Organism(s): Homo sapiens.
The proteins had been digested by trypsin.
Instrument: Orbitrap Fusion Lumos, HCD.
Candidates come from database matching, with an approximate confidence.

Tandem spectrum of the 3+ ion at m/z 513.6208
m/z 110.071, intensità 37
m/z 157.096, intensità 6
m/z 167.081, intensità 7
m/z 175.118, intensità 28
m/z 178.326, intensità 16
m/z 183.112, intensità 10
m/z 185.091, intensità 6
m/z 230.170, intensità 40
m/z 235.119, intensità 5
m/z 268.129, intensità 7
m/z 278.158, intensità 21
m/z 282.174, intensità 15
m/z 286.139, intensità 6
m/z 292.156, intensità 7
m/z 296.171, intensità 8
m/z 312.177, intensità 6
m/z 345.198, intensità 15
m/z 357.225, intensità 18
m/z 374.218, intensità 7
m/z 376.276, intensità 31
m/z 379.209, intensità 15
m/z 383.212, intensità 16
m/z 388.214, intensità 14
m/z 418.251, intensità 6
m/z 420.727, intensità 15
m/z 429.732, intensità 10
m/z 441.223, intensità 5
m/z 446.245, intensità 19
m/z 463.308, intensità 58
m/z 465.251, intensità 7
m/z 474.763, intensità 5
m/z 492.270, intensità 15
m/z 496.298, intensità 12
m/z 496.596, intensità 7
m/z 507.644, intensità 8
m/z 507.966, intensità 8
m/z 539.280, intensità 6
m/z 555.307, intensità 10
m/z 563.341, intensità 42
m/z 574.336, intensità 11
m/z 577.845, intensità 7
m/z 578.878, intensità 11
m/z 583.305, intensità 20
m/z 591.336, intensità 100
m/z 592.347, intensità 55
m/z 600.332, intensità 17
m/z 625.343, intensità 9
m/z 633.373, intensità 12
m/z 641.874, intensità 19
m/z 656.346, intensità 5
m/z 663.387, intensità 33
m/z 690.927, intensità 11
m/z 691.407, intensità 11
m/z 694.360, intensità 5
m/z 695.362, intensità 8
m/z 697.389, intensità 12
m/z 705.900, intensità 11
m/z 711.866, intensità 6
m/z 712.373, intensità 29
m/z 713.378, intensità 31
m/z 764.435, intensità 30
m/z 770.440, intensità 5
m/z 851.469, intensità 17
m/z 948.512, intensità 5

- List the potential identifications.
  ISRPHPSTAESK[+229.1629] (confidence 0.99)

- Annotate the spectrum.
  y(1) +K[+229.1629] at 376.276; y(2) +S at 463.308; y(3) +E at 592.347; y(4) +A at 663.387; y(5) +T at 764.435; y(6) +S at 851.469; y(7) +P at 948.512; y(7)^2 at 474.763; b(3) +ISR at 357.225; b(5) +PH at 591.336; b(5)^2 at 296.171; b(7)^2 +PS at 388.214; y(3)-H2O at 574.336; y(9)-NH3^2 at 583.305; b(2)-H2O at 183.112; b(7)-H2O^2 at 379.209; b(8)-H2O^2 at 429.732; b(9)-H2O^2 at 465.251; a(5) at 563.341; internal-PS-CO at 157.096; internal-PS-H2O at 167.081; internal-PS at 185.091; internal-PH at 235.119; internal-PST-H2O at 268.129; internal-PST at 286.139; imm. H at 110.071; tag ion at 230.170

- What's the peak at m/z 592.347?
  The peak at m/z 592.347 belongs to y(3), i.e. the last 3 residues (ESK), charge 1+.